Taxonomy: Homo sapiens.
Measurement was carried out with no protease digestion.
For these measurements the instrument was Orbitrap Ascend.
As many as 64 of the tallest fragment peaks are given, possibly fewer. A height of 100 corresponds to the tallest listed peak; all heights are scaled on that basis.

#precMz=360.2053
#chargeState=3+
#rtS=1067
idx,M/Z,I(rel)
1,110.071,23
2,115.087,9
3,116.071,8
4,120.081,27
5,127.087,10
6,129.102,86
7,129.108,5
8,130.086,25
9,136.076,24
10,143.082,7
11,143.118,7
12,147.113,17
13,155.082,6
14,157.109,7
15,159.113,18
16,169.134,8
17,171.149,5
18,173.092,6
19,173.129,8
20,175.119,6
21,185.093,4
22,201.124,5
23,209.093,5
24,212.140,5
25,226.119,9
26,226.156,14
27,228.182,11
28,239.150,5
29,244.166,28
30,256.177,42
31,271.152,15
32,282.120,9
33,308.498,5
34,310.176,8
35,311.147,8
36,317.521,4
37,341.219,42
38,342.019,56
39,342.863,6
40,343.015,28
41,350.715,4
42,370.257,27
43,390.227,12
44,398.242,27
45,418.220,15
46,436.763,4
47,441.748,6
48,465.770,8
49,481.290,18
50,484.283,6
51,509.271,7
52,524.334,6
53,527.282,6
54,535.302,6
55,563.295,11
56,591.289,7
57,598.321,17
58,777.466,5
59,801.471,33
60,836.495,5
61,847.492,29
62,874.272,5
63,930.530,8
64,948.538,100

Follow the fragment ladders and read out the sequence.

Precursor m/z = 360.2053, charge = 3+, neutral mass = 1077.594 Da.

y series | from C-terminus | start H2O + H+ (19.018):
y1 147.113: +128.095 = K
y2 244.166: +97.053 = P
y3 341.219: +97.053 = P
y4 398.242: +57.023 = G
y5 527.282: +129.040 = E
y6 598.321: +71.039 = A
From the last y ion up to MH+: 480.28 = an unread stretch

The b ladder begins at 1.007 (a proton) and is read from the N-terminus:
b2 256.177: +255.170 = a gap that fits R + V (order open)
b4 481.290: +225.113 = a gap that fits P + Q (order open)

These singly charged ions give only part of the sequence: <255.170><225.113>AEGPPK.

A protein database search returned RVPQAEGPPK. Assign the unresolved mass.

255.170 = RV (calculated 255.170)
225.113 = PQ (calculated 225.111)
The peptide's calculated mass is 1077.593 Da.

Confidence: 99%
Peak identities: 147.113 (y1) | 244.166 (y2) | 341.219 (y3) | 398.242 (y4) | 527.282 (y5) | 598.321 (y6) | 256.177 (b2) | 481.290 (b4) | 418.220 (b8^2+) | 129.102 (y1-18) | 130.086 (y1-17) | 226.156 (y2-18) | 509.271 (y5-18) | 239.150 (b2-17) | 120.081 (b2-17^2+) | 535.302 (b5-17) | 228.182 (a2)